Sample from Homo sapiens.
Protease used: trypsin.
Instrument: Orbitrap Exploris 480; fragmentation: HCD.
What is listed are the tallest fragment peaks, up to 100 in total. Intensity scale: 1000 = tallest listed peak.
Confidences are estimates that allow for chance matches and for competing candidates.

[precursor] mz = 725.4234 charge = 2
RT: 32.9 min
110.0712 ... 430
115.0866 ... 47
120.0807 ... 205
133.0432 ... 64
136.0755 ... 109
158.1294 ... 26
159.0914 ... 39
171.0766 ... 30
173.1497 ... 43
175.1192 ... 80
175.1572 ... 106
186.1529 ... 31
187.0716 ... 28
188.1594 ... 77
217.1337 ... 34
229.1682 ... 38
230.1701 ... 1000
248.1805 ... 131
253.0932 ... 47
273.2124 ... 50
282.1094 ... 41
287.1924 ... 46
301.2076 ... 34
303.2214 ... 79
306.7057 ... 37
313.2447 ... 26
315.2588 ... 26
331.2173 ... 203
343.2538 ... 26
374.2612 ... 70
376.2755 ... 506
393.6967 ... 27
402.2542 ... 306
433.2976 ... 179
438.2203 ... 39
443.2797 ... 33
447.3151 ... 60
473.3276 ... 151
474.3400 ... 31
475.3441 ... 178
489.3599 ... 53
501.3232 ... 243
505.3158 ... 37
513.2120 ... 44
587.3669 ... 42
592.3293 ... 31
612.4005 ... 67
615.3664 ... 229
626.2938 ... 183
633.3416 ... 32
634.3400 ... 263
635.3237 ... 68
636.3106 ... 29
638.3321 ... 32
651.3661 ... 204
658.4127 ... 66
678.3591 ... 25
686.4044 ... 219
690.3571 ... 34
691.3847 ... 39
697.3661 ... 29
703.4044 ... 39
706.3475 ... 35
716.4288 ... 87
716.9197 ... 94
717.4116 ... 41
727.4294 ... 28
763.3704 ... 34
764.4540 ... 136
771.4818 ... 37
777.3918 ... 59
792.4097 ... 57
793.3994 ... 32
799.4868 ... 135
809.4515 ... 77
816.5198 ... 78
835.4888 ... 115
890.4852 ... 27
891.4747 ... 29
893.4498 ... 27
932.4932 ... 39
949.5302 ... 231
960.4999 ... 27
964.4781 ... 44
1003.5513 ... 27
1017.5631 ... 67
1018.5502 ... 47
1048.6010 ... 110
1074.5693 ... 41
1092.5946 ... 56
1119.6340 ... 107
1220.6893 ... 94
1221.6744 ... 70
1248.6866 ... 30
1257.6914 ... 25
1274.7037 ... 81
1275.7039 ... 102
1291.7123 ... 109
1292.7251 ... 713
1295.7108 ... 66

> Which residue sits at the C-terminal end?
Residue: lysine (K).

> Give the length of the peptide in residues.
A total of 9 residues.

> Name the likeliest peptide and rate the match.
  (tmt)-TAVNALW(diox)GK(tmt) | 0.90

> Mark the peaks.
230.1701 whole tag | 376.2755 y1+ | 402.2542 b2+ | 634.3400 y3-NH3+ | 501.3232 b3+ | 949.5302 y6+ | 615.3664 b4+ | 686.4044 b5+ | 651.3661 y3+ | 331.2173 b1+ | 433.2976 y2+ | 473.3276 a3+ | 764.4540 y4+ | 799.4868 b6+ | 835.4888 y5+ | 1048.6010 y7+ | 1119.6340 y8+ | 716.9197 parent-NH3++ | 716.4288 parent-H2O++ | 303.2214 a1+ | 374.2612 a2+ | 1017.5631 b7+ | 658.4127 a5+ | 587.3669 a4+ | 1074.5693 b8+ | 159.0914 W immonium

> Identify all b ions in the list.
b1, b2, b3, b4, b5, b6, b7 and b8.

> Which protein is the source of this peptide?
Hemoglobin subunit delta (HBD, P02042), residues 10 to 18.

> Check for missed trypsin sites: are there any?
None were missed.

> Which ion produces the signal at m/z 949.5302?
You are looking at y6+ at m/z 949.5302, which corresponds to the last 6 residues (NALWGK), charge 1+.